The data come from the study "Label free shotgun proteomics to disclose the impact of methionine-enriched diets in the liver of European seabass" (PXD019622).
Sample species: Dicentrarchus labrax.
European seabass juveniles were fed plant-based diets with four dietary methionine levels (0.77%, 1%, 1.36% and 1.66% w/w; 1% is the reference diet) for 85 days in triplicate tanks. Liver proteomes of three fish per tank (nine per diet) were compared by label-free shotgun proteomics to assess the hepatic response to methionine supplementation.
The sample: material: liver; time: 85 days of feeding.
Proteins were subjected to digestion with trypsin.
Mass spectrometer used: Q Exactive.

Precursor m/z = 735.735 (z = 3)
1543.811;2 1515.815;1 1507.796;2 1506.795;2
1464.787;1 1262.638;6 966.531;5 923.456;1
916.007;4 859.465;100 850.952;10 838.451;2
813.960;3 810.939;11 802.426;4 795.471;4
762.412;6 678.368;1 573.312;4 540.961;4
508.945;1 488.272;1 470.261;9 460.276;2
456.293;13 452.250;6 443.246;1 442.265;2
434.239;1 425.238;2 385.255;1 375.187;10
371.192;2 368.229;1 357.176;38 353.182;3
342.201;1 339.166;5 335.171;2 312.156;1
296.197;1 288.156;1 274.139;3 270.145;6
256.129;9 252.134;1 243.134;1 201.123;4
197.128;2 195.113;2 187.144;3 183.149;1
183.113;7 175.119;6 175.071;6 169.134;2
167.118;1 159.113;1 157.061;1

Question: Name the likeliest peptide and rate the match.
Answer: SSVTIPPPAC[Carbamidomethyl]MLRPLEAPLR 99%

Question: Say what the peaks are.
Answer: 859.47 [y15^2], 357.18 [b4-H2O], 456.29 [y4], 810.94 [b15^2], 375.19 [b4], 850.95 [y15-NH3^2], 256.13 [b3-H2O], 470.26 [b5-H2O], 183.11 [internal VT-H2O], 175.12 [y1], 175.07 [b2], 270.15 [internal SVT-H2O], 762.41 [y13^2], 966.53 [y17^2], 802.43 [b15-NH3^2], 916.01 [y16^2], 795.47 [y7], 201.12 [internal VT], 274.14 [b3], 1507.80 [y13-NH3 iso1], 1506.80 [y13-NH3], 460.28 [a5], 195.11 [internal PP], 385.26 [y3], 368.23 [y3-NH3], 488.27 [b5], 243.13 [internal LE], 157.06 [b2-H2O], 288.16 [internal SVT], 678.37 [y11^2], 167.12 [internal PP-CO]

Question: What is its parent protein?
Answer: Alanine--glyoxylate aminotransferase (A0A8C4EA06), residues 41 to 60; number of other genes with the same peptide: 6.

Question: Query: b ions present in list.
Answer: b2, b3, b4, b5 and b15.